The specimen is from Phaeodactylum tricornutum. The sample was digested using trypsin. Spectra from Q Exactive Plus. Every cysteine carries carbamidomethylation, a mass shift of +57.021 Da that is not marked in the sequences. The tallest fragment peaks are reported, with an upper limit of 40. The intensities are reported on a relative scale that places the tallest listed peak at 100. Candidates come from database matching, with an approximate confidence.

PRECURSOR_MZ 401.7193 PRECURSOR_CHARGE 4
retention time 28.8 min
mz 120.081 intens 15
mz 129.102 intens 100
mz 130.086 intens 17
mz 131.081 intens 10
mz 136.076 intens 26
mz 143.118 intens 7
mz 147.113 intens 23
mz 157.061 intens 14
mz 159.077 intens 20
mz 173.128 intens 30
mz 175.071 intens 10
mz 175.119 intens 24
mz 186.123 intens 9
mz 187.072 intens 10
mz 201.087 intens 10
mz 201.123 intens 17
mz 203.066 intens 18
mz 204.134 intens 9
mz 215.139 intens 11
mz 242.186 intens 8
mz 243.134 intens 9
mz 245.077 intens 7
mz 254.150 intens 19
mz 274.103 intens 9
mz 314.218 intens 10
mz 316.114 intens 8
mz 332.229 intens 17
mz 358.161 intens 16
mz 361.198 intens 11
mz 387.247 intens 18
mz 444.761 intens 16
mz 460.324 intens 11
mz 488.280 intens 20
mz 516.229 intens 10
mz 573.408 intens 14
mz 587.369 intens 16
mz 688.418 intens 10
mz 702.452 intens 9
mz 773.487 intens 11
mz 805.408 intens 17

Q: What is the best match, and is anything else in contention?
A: ASIEDLSDAELKGKK
Match confidence: 99%
Could also be: n/a

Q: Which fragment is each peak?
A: y1-18 at 129.102, y1-17 at 130.086, a2 at 131.081, y1 at 147.113, b2 at 159.077, b3-18 at 254.150, int(SDA) at 274.103, y3-18 at 314.218, int(DAE) at 316.114, y3 at 332.229, int(IED) at 358.161, y7(2+) at 387.247, y8(2+) at 444.761, y4 at 460.324, y9(2+) at 488.280, b5 at 516.229, y5 at 573.408, y6 at 702.452, y7 at 773.487

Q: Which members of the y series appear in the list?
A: y1, y3, y4, y5, y6, y7, y8 and y9.

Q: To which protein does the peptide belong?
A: Phosphoglycerate kinase (PGK1, Q9M7P7), residues 44 to 58.

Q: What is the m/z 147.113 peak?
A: You are looking at y1 at m/z 147.113, which corresponds to the last residue (K), charge 1+.